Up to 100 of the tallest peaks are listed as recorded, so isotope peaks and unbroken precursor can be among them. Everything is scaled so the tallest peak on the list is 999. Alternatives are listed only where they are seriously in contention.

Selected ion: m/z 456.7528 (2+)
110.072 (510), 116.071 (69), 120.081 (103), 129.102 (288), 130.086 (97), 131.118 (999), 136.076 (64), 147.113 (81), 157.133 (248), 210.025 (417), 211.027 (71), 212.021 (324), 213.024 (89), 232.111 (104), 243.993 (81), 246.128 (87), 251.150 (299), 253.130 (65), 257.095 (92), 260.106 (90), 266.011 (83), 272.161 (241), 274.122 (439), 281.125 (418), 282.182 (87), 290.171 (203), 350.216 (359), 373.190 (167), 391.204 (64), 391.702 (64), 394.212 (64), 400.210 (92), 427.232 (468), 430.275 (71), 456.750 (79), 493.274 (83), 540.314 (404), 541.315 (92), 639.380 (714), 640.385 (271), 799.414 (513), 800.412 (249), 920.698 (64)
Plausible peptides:
#1 LC[Carbamidomethyl]VLHE[Methyl]K (prob. 90%)
Mods: carbamidomethylation on C2 and methylation on E6; Molecular formula: C40H69N11O11S; Theoretical neutral mass: 911.4899 Da; Explained intensity: 70%; Backbone bonds with an ion: 6 of 6
Fragment ions:
| m/z | ion |
|---|---|
| 639.380 | y5 |
| 799.414 | y6 |
| 110.072 | imm H |
| 427.232 | y3 |
| 274.122 | b2 |
| 281.125 | internal-HE[Methyl] |
| 540.314 | y4 |
| 350.216 | internal-VLH |
| 251.150 | internal-LH |
| 129.102 | y1-H2O |
| 640.385 | y5 iso1 |
| 800.412 | y6 iso1 |
| 272.161 | y2-H2O |
| 290.171 | y2 |
| 373.190 | b3 |
| 232.111 | internal-C[Carbamidomethyl]V-CO |
| 130.086 | y1-NH3 |
| 541.315 | y4 iso1 |
| 400.210 | y6²⁺ |
| 260.106 | internal-C[Carbamidomethyl]V |
| 246.128 | a2 |
| 493.274 | internal-VLHE[Methyl] |
| 147.113 | y1 |
| 456.750 | parent²⁺ |
| 253.130 | internal-HE[Methyl]-CO |
| 391.204 | y6-H2O²⁺ |
| 391.702 | y6-H2O²⁺ iso1 |
| 394.212 | internal-LHE[Methyl] |

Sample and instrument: Source species: Homo sapiens. Recorded for this sample: strain: 5-8F nasopharyngeal carcinoma cell line; material: cell lysate; health: nasopharyngeal carcinoma; extract: anti-EphA2 co-immunoprecipitate, SDS-PAGE in-gel tryptic digest. The protein sample was treated with trypsin for digestion. Acquisition: HCD on Q Exactive.